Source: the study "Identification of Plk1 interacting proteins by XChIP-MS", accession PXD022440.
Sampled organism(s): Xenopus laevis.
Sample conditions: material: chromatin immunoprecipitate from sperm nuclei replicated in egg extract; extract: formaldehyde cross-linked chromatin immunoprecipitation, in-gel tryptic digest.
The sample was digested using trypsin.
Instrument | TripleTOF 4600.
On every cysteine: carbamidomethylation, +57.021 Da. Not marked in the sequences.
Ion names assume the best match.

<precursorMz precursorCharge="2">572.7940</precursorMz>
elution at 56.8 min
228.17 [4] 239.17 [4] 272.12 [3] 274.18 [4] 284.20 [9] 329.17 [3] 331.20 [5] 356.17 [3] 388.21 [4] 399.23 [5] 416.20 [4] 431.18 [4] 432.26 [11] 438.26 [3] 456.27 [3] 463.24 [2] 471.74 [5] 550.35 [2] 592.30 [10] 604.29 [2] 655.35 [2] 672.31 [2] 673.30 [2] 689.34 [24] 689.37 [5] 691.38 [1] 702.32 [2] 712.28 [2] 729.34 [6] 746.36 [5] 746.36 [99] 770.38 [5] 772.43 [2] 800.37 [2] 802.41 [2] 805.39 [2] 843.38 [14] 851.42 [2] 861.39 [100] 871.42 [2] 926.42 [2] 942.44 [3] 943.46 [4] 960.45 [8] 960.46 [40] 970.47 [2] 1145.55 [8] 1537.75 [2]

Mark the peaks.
{"y2 +VR": 274.18, "y4 +TG": 432.26, "y6 +PC": 689.34, "y7 +G": 746.36, "y8 +D": 861.39, "y9 +V": 960.45, "b3 +ALV": 284.20, "b4 +D": 399.23, "b10": 970.47, "y6-17": 672.31, "y7-17": 729.34, "y8-18": 843.38, "y9-18": 942.44, "y9-18^2": 471.74, "int VDG": 272.12}

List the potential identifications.
ALVDGPCTGVR, 99%

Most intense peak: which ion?
The peak at m/z 861.39 is the ion y8, which here means the last 8 residues (DGPCTGVR), charge 1+.

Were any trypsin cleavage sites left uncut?
Zero.

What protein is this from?
Large ribosomal subunit protein eL14 (LOC121394610, A0A1L8FWH1), residues 36 to 46; number of other genes with the same peptide: 1.